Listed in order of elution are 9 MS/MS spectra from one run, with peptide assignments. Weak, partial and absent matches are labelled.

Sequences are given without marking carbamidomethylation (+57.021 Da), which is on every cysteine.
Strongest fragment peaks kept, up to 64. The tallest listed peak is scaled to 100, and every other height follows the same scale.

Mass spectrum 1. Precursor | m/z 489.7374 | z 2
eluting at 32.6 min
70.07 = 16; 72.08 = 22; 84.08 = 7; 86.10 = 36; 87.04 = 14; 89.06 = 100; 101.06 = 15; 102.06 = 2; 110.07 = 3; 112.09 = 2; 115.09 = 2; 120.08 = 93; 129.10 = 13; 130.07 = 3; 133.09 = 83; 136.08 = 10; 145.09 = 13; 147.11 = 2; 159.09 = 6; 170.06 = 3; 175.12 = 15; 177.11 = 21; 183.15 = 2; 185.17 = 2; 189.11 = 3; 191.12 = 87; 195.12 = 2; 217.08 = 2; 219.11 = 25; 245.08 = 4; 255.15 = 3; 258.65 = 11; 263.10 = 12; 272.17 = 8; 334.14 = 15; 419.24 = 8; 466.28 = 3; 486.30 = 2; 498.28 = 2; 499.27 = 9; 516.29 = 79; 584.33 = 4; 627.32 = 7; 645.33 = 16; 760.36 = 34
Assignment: AFDEPPFR (prob. 99%)
Matched peaks: 175.12 = y1, 419.24 = y3, 516.29 = y4, 258.65 = y4²⁺, 645.33 = y5, 760.36 = y6, 219.11 = b2, 334.14 = b3, 498.28 = y4-H2O, 499.27 = y4-NH3, 627.32 = y5-H2O, 191.12 = a2, 217.08 = int DE-CO, 245.08 = int DE, 263.10 = int FD, 70.07 = immonium P, 102.06 = immonium E, 112.09 = immonium R-NH3, 120.08 = immonium F

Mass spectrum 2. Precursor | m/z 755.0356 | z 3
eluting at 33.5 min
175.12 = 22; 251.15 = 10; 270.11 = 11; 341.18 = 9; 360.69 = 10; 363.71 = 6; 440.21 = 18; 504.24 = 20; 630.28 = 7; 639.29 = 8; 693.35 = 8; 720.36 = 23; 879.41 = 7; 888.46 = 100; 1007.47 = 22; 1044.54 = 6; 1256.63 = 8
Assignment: HLASHFADQPDGVPAPGLYDR (prob. 90%)
Matched peaks: 175.12 = y1, 720.36 = y6, 360.69 = y6²⁺, 888.46 = y8, 1044.54 = y10, 1256.63 = y12, 251.15 = b2, 693.35 = b6, 879.41 = b8, 440.21 = b8²⁺, 1007.47 = b9, 504.24 = b9²⁺, 630.28 = b12-NH3²⁺, 270.11 = int PDG

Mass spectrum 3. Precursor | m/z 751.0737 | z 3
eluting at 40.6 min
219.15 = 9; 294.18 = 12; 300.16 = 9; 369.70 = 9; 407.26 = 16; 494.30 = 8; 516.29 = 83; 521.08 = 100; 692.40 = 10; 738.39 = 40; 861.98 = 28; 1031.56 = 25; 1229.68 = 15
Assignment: VEQTAPPVISPTPPVPSNPPAR (prob. 60%)
Matched peaks: 738.39 = y7, 369.70 = y7²⁺, 1031.56 = y10, 516.29 = y10²⁺, 861.98 = y17²⁺, 294.18 = int PPV, 407.26 = int PPVI, 494.30 = int PPVIS

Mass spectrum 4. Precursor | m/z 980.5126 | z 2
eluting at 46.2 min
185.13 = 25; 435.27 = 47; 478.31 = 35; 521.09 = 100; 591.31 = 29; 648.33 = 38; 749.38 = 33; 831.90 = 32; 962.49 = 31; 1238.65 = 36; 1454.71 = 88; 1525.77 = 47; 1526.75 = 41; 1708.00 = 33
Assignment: ALLHASELYAAATGPEFAK (prob. 99%)
Matched peaks: 591.31 = y5, 648.33 = y6, 749.38 = y7, 962.49 = y10, 1238.65 = y12, 1454.71 = y14, 1525.77 = y15, 831.90 = y16²⁺, 185.13 = b2, 435.27 = b4

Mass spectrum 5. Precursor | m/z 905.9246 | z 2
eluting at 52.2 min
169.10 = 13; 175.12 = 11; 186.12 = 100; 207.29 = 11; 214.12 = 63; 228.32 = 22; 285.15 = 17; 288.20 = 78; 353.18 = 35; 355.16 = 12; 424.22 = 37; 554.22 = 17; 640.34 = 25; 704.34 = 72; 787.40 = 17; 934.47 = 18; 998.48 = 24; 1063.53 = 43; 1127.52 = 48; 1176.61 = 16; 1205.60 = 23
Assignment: NVADNGIEFFPM[Oxidation]GDIR (prob. 90%)
Matched peaks: 175.12 = y1, 288.20 = y2, 704.34 = y6, 998.48 = y8, 1127.52 = y9, 214.12 = b2, 285.15 = b3, 640.34 = y6-CH4SO, 787.40 = y7-CH4SO, 934.47 = y8-CH4SO, 1176.61 = y10-CH4SO, 554.22 = b6-NH3, 186.12 = a2

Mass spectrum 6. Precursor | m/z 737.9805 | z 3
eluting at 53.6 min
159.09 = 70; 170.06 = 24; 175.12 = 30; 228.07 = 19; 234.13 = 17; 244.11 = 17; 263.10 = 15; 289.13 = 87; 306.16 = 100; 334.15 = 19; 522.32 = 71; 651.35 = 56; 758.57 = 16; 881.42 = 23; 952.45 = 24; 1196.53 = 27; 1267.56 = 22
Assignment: WFFDYDAADEADDEPLHR (prob. 90%)
Matched peaks: 175.12 = y1, 522.32 = y4, 651.35 = y5, 881.42 = y7, 952.45 = y8, 1196.53 = y10, 1267.56 = y11, 334.15 = b2, 306.16 = a2, 263.10 = int FD, 159.09 = immonium W

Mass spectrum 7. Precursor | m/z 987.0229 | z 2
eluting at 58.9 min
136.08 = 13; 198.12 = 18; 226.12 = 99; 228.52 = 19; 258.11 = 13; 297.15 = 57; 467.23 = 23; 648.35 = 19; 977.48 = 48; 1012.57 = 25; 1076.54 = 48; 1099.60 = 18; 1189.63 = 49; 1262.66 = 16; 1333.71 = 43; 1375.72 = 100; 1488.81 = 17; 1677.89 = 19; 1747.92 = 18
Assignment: PQASTISVLVVDDQLTMR (prob. 90%)
Matched peaks: 648.35 = y5, 977.48 = y8, 1076.54 = y9, 1189.63 = y10, 1375.72 = y12, 1488.81 = y13, 1747.92 = y16, 226.12 = b2, 297.15 = b3, 467.23 = b5-H2O, 198.12 = a2

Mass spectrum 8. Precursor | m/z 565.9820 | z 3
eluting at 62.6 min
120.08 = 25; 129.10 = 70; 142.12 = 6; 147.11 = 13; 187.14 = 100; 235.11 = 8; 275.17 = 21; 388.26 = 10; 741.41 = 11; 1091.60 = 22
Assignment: TLDFKGGLDTFLLGAK (prob. 90%)
Matched peaks: 147.11 = y1, 275.17 = y3, 388.26 = y4, 1091.60 = y11, 741.41 = y14²⁺, 129.10 = y1-H2O, 187.14 = a2, 120.08 = immonium F

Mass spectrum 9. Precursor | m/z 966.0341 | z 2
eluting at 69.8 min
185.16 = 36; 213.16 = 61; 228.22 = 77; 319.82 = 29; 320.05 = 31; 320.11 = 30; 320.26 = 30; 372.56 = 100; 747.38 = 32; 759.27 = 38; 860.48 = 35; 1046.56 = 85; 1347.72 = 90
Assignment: LVEELSTLSVLEAAELSK (prob. 90%)
Matched peaks: 747.38 = y7, 1046.56 = y10, 1347.72 = y13, 213.16 = b2, 185.16 = a2

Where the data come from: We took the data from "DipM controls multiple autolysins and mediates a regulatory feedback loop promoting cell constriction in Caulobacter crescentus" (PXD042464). Organism(s): Caulobacter vibrioides. The sample: strain: NA1000 derivative; material: cells; extract: anti-FLAG co-immunoprecipitation after formaldehyde crosslinking. The protein sample was treated with trypsin for digestion. Fragmentation: HCD; instrument: Q Exactive Plus.